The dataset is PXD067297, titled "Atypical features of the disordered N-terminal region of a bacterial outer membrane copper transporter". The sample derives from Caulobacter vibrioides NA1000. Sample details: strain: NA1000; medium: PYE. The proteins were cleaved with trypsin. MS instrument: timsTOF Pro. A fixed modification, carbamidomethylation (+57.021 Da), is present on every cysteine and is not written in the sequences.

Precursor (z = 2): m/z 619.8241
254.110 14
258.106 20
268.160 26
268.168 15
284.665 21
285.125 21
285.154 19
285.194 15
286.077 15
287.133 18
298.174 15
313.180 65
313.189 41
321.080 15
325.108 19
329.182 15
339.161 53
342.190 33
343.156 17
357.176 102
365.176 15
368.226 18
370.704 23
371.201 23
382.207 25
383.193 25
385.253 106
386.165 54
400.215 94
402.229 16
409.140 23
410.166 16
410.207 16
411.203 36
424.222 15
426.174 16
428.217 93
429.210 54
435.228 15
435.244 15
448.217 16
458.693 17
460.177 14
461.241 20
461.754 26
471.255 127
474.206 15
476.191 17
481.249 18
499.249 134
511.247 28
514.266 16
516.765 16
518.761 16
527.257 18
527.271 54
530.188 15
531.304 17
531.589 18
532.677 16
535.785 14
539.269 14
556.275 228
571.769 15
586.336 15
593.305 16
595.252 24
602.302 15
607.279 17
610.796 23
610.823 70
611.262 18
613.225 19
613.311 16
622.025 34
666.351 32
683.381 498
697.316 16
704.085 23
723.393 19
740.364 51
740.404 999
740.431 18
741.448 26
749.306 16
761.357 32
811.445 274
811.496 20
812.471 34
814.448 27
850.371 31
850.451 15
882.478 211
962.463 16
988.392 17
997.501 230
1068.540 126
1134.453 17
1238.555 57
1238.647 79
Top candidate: GLADAAGPSNPLR
Assignment confidence: 99%
Modifications: none | Chemical formula: C52H87N17O18 | Calculated monoisotopic mass: 1237.6415 Da | Precursor error: -6.3 ppm | Matched intensity: 69% | Cleavages seen: 9 of 12 | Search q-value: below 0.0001 | Source protein: Cytochrome bd-type quinol oxidase, subunit 2 cydB (cydB, A0A0H3C6L1) | Residues: 237-249 | Organism: Caulobacter vibrioides | Measured neutral mass: 1237.634 Da | Order not fixed by the main ion series: G1-L2, P11-R13
Fragment assignments:
258.106 internal-ADA
329.182 a4
339.161 b4-H2O
342.190 y6^2
357.176 b4
368.226 y3-NH3
370.704 y7^2
385.253 y3
400.215 a5
410.207 b5-H2O
428.217 b5
471.255 a6
481.249 b6-H2O
499.249 b6
556.275 b7
586.336 y5
610.823 precursor-H2O^2
666.351 y6-NH3
683.381 y6
740.364 b9
740.404 y7
811.445 y8
882.478 y9
997.501 y10
1068.540 y11
1238.647 precursor